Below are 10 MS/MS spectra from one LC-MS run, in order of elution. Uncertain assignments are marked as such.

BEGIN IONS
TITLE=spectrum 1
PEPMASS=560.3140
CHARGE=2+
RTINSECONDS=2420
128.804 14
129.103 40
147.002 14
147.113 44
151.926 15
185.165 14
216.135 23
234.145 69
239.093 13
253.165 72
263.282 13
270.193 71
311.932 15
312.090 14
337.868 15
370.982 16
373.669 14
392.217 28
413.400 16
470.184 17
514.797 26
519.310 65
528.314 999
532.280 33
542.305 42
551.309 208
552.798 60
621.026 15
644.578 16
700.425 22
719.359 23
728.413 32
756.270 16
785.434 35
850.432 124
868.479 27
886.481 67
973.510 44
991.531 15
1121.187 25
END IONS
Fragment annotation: 147.113 [y1], 234.145 [y2], 392.217 [y4], 850.432 [y8], 270.193 [b2], 728.413 [b6], 785.434 [b7], 886.481 [b8], 973.510 [b9], 129.103 [y1-18], 216.135 [y2-18], 253.165 [b2-17], 868.479 [b8-18], 528.314 [prec-64^2+], 551.309 [prec-18^2+]
Top candidate: IRPTM[Oxidation]IGTSK
P(correct): 0.99
Precursor error: +1.5 ppm
Share of listed intensity explained: 77%
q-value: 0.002
Protein: Branched-chain-amino-acid aminotransferase, mitochondrial (BAT1, P38891)

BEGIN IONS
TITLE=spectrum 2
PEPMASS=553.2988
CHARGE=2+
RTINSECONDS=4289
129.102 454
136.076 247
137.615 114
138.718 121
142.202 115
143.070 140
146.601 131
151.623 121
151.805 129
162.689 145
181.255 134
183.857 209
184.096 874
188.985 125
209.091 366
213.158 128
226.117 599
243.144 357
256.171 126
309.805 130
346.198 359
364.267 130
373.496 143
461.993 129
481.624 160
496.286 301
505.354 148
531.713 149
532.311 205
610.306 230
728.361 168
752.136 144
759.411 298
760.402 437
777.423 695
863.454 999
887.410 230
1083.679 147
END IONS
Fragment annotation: 346.198 [y2], 610.306 [y4], 863.454 [y7], 243.144 [b2], 496.286 [b5], 760.402 [b7], 226.117 [b2-17], 136.076 [Y immonium]
Top candidate: NKPGVYTK[Succinyl]V
P(correct): 0.35

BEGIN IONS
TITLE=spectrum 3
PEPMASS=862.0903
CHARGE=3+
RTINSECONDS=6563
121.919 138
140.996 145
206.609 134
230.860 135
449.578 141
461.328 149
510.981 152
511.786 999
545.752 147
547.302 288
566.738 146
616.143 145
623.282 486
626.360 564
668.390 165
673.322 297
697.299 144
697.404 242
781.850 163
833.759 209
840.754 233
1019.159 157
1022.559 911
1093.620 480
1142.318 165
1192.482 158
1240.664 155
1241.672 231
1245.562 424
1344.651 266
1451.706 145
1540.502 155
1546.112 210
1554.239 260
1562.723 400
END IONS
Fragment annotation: 626.360 [y6], 697.404 [y7], 1022.559 [y9], 511.786 [y9^2+], 1093.620 [y10], 547.302 [y10^2+], 1245.562 [b12], 623.282 [b12^2+], 1562.723 [b15], 781.850 [b15^2+], 840.754 [prec-64^3+]
Top candidate: LGYHFGPSDAEAVM[Oxidation]APK[Succinyl]APVASPR
P(correct): 0.40

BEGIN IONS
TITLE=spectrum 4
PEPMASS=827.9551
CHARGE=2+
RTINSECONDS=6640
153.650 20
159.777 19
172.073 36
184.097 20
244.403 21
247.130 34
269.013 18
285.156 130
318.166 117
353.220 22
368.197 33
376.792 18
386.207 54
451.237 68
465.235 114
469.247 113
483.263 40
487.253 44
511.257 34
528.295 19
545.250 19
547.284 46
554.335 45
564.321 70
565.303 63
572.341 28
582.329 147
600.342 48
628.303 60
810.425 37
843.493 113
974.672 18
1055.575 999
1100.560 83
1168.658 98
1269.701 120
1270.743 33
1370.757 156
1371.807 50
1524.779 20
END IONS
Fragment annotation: 843.493 [y8], 1055.575 [y10], 528.295 [y10^2+], 1168.658 [y11], 1269.701 [y12], 1370.757 [y13], 172.073 [b2], 285.156 [b3], 386.207 [b4], 487.253 [b5], 600.342 [b6], 368.197 [b4-18], 469.247 [b5-18], 582.329 [b6-18], 572.341 [a6]
Top candidate: NGLTTIPDPAVQSITK
P(correct): 0.90
Precursor error: +1.1 ppm
Share of listed intensity explained: 66%
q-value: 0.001
Protein: Isocitrate dehydrogenase [NAD] subunit 2, mitochondrial (IDH2, P28241)

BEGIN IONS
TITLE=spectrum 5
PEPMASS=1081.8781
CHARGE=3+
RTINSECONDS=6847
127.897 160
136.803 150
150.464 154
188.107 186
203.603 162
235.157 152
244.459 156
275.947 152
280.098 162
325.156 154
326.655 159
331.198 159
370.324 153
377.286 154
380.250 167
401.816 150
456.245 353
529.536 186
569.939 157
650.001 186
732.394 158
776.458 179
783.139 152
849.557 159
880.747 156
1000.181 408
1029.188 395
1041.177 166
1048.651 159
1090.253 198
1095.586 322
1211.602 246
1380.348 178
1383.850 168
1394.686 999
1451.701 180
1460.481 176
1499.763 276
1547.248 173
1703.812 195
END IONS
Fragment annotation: 331.198 [y3], 1394.686 [y25^2+], 1499.763 [y27^2+], 1000.181 [y27^3+], 1029.188 [y28^3+], 456.245 [b5], 1095.586 [b10]
Top candidate: SASPLPASK[Succinyl]RPEPAPSFNVDPLEQPAEPSK
P(correct): 0.35

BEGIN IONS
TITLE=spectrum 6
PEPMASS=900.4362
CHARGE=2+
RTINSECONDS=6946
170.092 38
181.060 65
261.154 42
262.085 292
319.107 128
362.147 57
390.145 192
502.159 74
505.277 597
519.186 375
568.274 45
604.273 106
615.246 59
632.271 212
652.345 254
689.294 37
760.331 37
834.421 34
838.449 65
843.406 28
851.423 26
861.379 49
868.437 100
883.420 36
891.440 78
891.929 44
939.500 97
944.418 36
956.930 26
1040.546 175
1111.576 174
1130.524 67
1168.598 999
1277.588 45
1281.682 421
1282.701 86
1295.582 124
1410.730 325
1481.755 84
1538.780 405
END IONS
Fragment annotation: 261.154 [y2], 505.277 [y4], 652.345 [y5], 838.449 [y7], 939.500 [y8], 1040.546 [y9], 1111.576 [y10], 1168.598 [y11], 1281.682 [y12], 1410.730 [y13], 1481.755 [y14], 1538.780 [y15], 843.406 [y16^2+], 262.085 [b2], 319.107 [b3], 390.145 [b4], 519.186 [b5], 632.271 [b6], 689.294 [b7], 760.331 [b8], 861.379 [b9], 1295.582 [b13], 502.159 [b5-17], 568.274 [b6-64], 615.246 [b6-17], 944.418 [b10-18], 1130.524 [b12-18], 1277.588 [b13-18], 362.147 [a4], 604.273 [a6], 868.437 [prec-64^2+], 891.440 [prec-18^2+], 891.929 [prec-17^2+]
Top candidate: NM[Oxidation]GAEIGATTSVFPFNK
P(correct): 0.99
Precursor error: +1.0 ppm
Share of listed intensity explained: 95%
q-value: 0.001
Protein: Aconitate hydratase, mitochondrial (ACO1, P19414)

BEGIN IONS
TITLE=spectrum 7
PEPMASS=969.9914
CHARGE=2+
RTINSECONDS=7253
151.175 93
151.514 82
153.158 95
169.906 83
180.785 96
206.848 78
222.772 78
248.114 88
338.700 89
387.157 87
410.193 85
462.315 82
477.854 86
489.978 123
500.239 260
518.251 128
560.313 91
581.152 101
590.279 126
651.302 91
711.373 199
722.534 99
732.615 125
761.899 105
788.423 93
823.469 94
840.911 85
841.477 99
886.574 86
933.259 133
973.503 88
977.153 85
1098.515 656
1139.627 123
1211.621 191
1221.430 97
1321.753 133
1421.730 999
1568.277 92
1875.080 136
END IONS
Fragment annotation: 410.193 [y2], 651.302 [y5], 1098.515 [y9], 1421.730 [y12], 711.373 [y12^2+], 761.899 [y13^2+], 518.251 [b5], 841.477 [b8], 500.239 [b5-18], 823.469 [b8-18]
Top candidate: ISDTTPLIGDFKPSGK[Succinyl]Y
P(correct): 0.40

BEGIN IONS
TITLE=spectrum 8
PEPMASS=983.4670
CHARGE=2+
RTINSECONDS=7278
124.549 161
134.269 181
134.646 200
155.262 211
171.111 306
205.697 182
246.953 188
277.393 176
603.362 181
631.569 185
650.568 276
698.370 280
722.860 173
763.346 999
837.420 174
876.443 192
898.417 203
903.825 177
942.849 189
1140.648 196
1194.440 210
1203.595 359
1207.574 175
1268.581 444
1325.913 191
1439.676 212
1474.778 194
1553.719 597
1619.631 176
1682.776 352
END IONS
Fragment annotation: 763.346 [y6], 876.443 [y7], 1268.581 [y10], 1553.719 [y12], 898.417 [y14^2+], 171.111 [b2], 698.370 [b6], 1203.595 [b10]
Top candidate: AVLEGK[Succinyl]YDNIPEHAFY
P(correct): 0.40

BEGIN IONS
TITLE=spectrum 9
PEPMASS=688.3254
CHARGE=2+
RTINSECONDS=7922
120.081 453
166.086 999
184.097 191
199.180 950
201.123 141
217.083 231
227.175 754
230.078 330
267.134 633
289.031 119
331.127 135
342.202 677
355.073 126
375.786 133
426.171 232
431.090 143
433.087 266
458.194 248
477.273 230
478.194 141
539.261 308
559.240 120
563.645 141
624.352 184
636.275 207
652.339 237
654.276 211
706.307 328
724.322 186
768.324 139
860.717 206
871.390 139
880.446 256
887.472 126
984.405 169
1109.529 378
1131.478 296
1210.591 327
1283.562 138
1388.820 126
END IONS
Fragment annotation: 166.086 [y1], 267.134 [y2], 724.322 [y5], 871.390 [y6], 227.175 [b2], 342.202 [b3], 652.339 [b5], 880.446 [b6], 1109.529 [b8], 478.194 [y4-18], 706.307 [y5-18], 1131.478 [y8-18], 199.180 [a2], 217.083 [internal-DT], 230.078 [internal-ND], 331.127 [internal-NDT], 559.240 [internal-K[Succinyl]NDT], 654.276 [internal-DYFK[Succinyl]], 120.081 [F immonium]
Top candidate: LLDYFK[Succinyl]NDTF
P(correct): 0.90
Precursor error: +1.4 ppm
Share of listed intensity explained: 66%
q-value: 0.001
Protein: Ketol-acid reductoisomerase, mitochondrial (ILV5, P06168)

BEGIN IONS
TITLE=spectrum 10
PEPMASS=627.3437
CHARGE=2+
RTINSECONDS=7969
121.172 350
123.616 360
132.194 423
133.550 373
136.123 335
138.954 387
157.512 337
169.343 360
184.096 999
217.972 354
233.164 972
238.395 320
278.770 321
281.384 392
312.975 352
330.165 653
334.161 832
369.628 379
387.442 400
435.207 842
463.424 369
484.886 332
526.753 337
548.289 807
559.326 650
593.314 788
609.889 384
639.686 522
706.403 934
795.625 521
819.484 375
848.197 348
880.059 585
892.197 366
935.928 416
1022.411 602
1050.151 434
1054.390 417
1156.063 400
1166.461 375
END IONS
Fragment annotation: 334.161 [y2], 435.207 [y3], 548.289 [y4], 593.314 [b6], 706.403 [b7], 819.484 [b8], 233.164 [a2]
Top candidate: FLGGFAIITK[Succinyl]S
P(correct): 0.40

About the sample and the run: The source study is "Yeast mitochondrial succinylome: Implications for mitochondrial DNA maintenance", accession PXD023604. The sample was taken from Saccharomyces cerevisiae. Digestion enzyme: trypsin. Data were collected with HCD fragmentation on LTQ Orbitrap Elite.